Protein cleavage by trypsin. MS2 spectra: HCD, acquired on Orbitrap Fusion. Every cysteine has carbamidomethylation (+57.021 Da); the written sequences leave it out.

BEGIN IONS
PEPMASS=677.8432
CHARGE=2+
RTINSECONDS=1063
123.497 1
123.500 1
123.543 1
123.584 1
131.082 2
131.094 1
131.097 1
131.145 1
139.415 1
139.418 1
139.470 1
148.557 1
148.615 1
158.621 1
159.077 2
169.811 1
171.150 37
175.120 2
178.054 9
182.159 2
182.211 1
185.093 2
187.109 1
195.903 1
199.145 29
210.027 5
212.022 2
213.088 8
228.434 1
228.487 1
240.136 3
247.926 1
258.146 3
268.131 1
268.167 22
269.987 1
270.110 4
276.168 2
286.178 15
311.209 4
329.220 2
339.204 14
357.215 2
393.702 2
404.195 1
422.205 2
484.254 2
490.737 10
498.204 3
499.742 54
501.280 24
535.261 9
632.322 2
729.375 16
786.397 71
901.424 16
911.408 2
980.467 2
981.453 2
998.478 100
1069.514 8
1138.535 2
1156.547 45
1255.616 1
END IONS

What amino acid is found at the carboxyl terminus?
Arginine (R).

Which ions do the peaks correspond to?
175.120 y1, 276.168 y2, 501.280 y4, 632.322 y5, 729.375 y6, 786.397 y7, 393.702 y7++, 901.424 y8, 998.478 y9, 499.742 y9++, 1069.514 y10, 535.261 y10++, 1156.547 y11, 1255.616 y12, 199.145 b2, 286.178 b3, 357.215 b4, 484.254 y4-NH3, 980.467 y9-H2O, 981.453 y9-NH3, 490.737 y9-H2O++, 1138.535 y11-H2O, 268.167 b3-H2O, 339.204 b4-H2O, 171.150 a2, 329.220 a4, 131.082 int. SA-CO, 159.077 int. SA, 185.093 int. PD-CO, 187.109 int. VS, 213.088 int. PD, 240.136 int. VSA-H2O, 258.146 int. VSA, 270.110 int. PDG, 498.204 int. PDGPM

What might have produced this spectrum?
* VVSAPDGPMPQTR | 99%

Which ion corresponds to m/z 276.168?
Identity of m/z 276.168: y2 - the last 2 residues (TR), charge 1+.

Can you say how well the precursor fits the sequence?
+0.6 ppm, based on a calculated m/z of 677.8428.